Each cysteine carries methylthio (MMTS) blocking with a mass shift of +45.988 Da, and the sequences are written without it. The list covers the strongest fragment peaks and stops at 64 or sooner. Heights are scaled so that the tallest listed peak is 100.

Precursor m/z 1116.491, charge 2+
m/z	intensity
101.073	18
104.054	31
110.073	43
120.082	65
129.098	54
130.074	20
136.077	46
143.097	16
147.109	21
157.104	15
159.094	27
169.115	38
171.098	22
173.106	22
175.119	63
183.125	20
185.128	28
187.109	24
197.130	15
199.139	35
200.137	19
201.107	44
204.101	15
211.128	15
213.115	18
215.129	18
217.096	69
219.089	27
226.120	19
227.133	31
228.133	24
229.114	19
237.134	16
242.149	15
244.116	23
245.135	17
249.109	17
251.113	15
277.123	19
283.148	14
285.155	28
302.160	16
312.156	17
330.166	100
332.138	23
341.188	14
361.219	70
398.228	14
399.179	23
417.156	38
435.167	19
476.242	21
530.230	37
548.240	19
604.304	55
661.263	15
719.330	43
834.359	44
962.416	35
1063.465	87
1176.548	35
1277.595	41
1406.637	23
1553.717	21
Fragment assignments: 175.119: y1 | 361.219: y3 | 476.242: y4 | 604.304: y5 | 719.330: y6 | 834.359: y7 | 962.416: y8 | 1063.465: y9 | 1176.548: y10 | 1277.595: y11 | 1406.637: y12 | 1553.717: y13 | 330.166: b3 | 548.240: b5 | 312.156: b3-H2O | 530.230: b5-H2O | 661.263: b6-H2O | 187.109: internal SV | 104.054: imm(M) | 120.082: imm(F)
Suggested sequence: TDIMSMFETLTQDDQDSVR
Match confidence: near certain
Mods: none
Calculated mass: 2230.9722 Da
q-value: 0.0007
Observed mass: 2230.967 Da
Order taken from the database: T1-I3, M4-S5, S17-V18

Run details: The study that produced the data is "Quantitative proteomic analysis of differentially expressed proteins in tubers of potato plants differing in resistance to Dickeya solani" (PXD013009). This one is from Solanum tuberosum. Recorded for this sample: material: tuber tissue. Enzyme used for proteolysis: trypsin. Data were collected on Q Exactive.